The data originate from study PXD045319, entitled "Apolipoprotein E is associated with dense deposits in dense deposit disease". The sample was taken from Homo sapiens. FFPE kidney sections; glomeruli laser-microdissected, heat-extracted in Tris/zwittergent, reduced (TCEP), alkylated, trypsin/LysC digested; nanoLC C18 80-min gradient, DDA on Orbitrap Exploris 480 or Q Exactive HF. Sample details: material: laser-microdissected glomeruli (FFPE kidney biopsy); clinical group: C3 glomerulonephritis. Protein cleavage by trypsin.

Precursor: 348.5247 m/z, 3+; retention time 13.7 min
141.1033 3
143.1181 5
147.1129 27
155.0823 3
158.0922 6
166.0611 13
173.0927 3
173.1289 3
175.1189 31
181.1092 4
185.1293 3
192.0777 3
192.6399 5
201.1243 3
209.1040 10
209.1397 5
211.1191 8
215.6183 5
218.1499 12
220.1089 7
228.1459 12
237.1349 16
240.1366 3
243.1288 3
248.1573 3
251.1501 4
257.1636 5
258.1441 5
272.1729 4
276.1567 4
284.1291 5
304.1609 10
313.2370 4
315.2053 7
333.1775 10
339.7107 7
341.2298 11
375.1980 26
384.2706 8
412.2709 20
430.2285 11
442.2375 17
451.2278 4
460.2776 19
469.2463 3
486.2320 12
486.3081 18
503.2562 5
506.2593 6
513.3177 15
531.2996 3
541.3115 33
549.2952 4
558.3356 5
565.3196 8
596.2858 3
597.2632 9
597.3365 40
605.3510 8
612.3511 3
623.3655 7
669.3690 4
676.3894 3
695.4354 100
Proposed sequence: ARLAEQAER, high, 99%
Modified residues: none | Elemental formula: C42H74N16O15 | Calculated mass: 1042.5520 Da | Mass error: +0.3 ppm | Intensity explained: 31% | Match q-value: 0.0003 | Observed mass: 1042.552 Da | Order taken from the database: A1-R2
Ion assignments:
- y1-NH3, 158.09
- y1, 175.12
- b2-NH3, 211.12
- b2, 228.15
- y4-H2O^2+, 243.13
- y2, 304.16
- a3, 313.24
- b3, 341.23
- y3, 375.20
- a4, 384.27
- b4, 412.27
- y4-NH3, 486.23
- y4, 503.26
- a5, 513.32
- b5, 541.31
- b6, 669.37
Probable second peptide in the scan: VRGEVAPDAK (3+, m/z 347.86): y1 147.11, y2 218.15, y3 333.18, y4 430.23, b4 442.24, b6 612.35